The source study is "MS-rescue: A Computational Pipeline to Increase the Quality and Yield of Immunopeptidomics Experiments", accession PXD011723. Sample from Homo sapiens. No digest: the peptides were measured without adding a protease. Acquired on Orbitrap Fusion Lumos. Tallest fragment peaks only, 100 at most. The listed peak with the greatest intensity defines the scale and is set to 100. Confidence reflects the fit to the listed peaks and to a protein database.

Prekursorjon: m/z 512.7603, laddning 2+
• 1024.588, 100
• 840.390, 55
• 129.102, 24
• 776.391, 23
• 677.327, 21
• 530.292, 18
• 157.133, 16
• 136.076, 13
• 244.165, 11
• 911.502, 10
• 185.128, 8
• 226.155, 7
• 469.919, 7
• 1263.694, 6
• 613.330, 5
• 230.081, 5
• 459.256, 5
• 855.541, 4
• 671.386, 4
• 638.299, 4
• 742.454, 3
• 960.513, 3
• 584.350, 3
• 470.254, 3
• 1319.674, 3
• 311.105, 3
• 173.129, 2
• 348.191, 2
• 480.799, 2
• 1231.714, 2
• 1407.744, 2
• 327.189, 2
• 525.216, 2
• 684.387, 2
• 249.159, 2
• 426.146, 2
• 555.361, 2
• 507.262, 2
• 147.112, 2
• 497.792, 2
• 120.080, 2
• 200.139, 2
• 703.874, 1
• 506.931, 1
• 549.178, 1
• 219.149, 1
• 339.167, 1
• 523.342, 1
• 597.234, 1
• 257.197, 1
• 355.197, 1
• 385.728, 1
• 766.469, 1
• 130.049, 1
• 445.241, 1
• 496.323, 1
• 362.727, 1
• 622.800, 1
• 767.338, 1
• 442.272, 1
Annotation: 147.112 y1 +K | 244.165 y2 +P | 459.256 y4 +SQ | 530.292 y5 +A | 677.327 y6 +M[Oxidation] | 339.167 y6^2 | 840.390 y7 +Y | 185.128 b2 +AL | 348.191 b3 +Y | 129.102 y1-18 | 226.155 y2-18 | 355.197 y3-17 | 613.330 y6-64 | 776.391 y7-64 | 157.133 a2 | 136.076 imm. Y
Call: ALYM[Oxidation]ASQPK - 99%
PTMs: oxidation on M4
Monoisotopic mass: 1023.5059 Da
Mass error: +0.1 ppm
Matched intensity: 51%
Backbone bonds with an ion: 6 of 8
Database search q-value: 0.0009
From protein: Cytochrome c oxidase subunit 7A2-like, mitochondrial (COX7A2L, O14548)
Position in protein: 104-112
Stretches of unproven order: A1-L2, S6-Q7